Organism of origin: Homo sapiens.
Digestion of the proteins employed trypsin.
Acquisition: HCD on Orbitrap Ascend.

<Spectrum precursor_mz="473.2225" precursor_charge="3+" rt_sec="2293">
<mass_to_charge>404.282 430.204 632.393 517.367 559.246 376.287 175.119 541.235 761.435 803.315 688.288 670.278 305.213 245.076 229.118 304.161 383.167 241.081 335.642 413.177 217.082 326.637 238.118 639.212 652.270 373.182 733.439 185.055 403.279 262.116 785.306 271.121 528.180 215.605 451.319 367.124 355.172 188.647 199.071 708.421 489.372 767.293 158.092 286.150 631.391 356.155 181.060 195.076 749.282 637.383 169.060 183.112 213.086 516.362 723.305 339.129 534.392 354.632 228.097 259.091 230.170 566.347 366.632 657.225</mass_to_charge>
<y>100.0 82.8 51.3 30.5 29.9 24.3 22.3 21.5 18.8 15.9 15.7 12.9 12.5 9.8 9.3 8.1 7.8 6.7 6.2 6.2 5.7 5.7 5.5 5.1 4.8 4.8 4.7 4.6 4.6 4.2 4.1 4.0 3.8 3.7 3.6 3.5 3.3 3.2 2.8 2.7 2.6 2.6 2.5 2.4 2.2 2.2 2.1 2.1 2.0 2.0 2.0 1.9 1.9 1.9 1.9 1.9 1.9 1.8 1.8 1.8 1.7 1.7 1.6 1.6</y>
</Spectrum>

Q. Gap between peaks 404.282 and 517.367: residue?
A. Observed 113.085, residue mass 113.084, matched to leucine or isoleucine (L/I).

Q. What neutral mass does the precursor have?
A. Applying (m/z − 1.00728) × 3 yields 1416.646 Da.

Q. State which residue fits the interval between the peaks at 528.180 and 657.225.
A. It works out to 129.045, which fits glutamate (E) (residue mass 129.043).

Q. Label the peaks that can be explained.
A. 175.12 [y1+] | 304.16 [y2+] | 528.18 [y4+] | 657.23 [y5+] | 404.28 [b1+] | 517.37 [b2+] | 632.39 [b3+] | 761.44 [b4+] | 158.09 [y1-NH3+] | 286.15 [y2-H2O+] | 373.18 [y3-H3PO4+] | 430.20 [y4-H3PO4+] | 215.61 [y4-H3PO4++] | 559.25 [y5-H3PO4+] | 639.21 [y5-H2O+] | 688.29 [y6-H3PO4+] | 803.32 [y7-H3PO4+] | 376.29 [a1+] | 489.37 [a2+] | 733.44 [a4+] | 217.08 [int DE-CO] | 229.12 [int LD] | 241.08 [int EE-H2O] | 245.08 [int DE] | 259.09 [int EE] | 305.21 [whole tag]

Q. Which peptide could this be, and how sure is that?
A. [TMTpro]-VLDEEGS[Phospho]ER [very strong, 99%]

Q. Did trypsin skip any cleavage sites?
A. The peptide contains none.

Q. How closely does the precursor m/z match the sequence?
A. The calculated m/z is 473.2226, so the error is -0.1 ppm.

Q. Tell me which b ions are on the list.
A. b1, b2, b3 and b4.